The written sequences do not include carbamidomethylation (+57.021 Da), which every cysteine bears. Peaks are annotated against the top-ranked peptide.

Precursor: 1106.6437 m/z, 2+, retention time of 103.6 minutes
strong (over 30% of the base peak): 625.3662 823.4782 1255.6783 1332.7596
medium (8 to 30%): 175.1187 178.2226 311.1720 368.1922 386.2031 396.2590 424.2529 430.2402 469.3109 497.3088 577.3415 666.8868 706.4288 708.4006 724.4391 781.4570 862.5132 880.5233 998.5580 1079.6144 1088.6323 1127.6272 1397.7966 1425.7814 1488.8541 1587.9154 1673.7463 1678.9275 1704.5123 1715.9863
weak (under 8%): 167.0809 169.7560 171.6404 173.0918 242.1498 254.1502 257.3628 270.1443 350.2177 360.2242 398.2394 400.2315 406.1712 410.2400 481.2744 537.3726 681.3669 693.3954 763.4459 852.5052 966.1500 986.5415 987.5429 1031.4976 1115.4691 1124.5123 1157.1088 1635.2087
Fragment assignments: 360.2242 = y4; 625.3662 = y7; 852.5052 = y10; 1079.6144 = y13; 1332.7596 = y16; 666.8868 = y16 2+; 1488.8541 = y18; 1715.9863 = y21; 398.2394 = b5; 497.3088 = b6; 724.4391 = b9; 781.4570 = b10; 880.5233 = b11; 1587.9154 = b20; 706.4288 = b9-H2O; 763.4459 = b10-H2O; 862.5132 = b11-H2O; 469.3109 = a6; 254.1502 = int(GVP); 311.1720 = int(GVPG); 368.1922 = int(PGVGG); 481.2744 = int(PGVGGL)
Match: LGGLGVGGLGVPGVGGLGGIPPAAAAK - high, 90%
Mods: none
Molecular formula: C100H170N28O28
Intensity explained: 48%
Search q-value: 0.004
Protein: Elastin (ELN, P15502)
Protein positions: 709-735
Organism: Homo sapiens
Neutral mass: 2211.273 Da
Cleavage: one end was not made by the enzyme
Order not fixed by the main ion series: L1-G5, G7-L9, P12-V14, G15-L17, G18-I20, P21-A23, A24-K27

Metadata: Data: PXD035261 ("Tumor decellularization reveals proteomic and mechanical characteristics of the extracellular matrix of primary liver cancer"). Source organism: Homo sapiens. The sample was digested using trypsin. How were the spectra acquired? On Orbitrap Fusion Lumos, using HCD.